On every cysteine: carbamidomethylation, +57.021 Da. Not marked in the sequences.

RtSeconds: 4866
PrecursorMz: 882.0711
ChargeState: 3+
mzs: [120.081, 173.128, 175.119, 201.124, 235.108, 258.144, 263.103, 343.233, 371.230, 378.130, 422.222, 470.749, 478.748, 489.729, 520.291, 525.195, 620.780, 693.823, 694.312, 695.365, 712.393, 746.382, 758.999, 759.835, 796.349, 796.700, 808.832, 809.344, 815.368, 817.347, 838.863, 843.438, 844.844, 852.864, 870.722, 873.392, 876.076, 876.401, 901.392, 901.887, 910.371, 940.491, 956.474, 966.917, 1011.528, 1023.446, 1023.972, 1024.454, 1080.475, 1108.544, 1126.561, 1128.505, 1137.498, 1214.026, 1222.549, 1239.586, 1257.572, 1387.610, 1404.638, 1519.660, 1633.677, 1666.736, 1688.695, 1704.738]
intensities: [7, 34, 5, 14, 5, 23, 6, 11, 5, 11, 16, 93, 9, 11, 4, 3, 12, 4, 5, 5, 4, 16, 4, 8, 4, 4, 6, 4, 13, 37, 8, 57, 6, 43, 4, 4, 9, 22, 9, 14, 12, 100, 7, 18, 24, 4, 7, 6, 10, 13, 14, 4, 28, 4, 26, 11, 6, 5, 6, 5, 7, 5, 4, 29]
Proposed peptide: SLGINNLLDFDFMDAPPPETLMR and a calcium ion in place of two protons (+37.947 Da), position not fixed by the fragments - 0.90
Protein match: Pre-mRNA-splicing factor ATP-dependent RNA helicase-like protein cdc28 (cdc28, Q10752); Location: 788-810; Organism: Schizosaccharomyces pombe; Neutral mass: 2643.191 Da
Explained peaks: {"Imm-F": 120.081, "a2": 173.128, "y1": 175.119, "b2": 201.124, "internal-FD-CO": 235.108, "b3": 258.144, "internal-FD": 263.103, "a4": 343.233, "b4": 371.230, "y7++": 422.222, "y8++": 470.749, "y4": 520.291, "y11-NH3++": 620.780, "y12-H2O++": 693.823, "y12-NH3++": 694.312, "b7-NH3": 695.365, "b7": 712.393, "y6": 746.382, "y21+++": 815.368, "y7": 843.438, "parent-H2O+++": 876.076, "parent-NH3+++": 876.401, "y15++": 910.371, "y8": 940.491, "y16++": 966.917, "y9": 1011.528, "y17++": 1023.446, "y18++": 1080.475, "y10-H2O": 1108.544, "y10": 1126.561, "y19-H2O++": 1128.505, "y19++": 1137.498, "y21-NH3++": 1214.026, "y21++": 1222.549, "y11-H2O": 1239.586, "y11": 1257.572, "b12": 1387.610, "y12": 1404.638, "b14": 1633.677, "y14": 1666.736, "b15": 1704.738}

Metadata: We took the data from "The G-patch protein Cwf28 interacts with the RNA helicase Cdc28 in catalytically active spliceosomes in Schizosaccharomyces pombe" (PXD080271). Source species: Schizosaccharomyces pombe. The study asks which proteins associate with the essential fission yeast G-patch protein Cwf28, to place it within the spliceosome. Native Cwf28-containing complexes were isolated by tandem affinity purification from a TAP-tagged strain and identified by LC-MS/MS. Two biological replicates were each measured in technical duplicate, with no control pulldown. Sample conditions: strain: h- cwf28-TAP::KanMX4; genotype: Cwf28 C-terminally TAP-tagged; material: tandem affinity purification eluate from cells; treatment: bait: Cwf28-TAP; medium: YE + 5S, 32 °C; extract: tandem affinity purification, tryptic digest. Protease for the digest: trypsin. Fragmentation by HCD; spectra measured on LTQ Orbitrap Elite.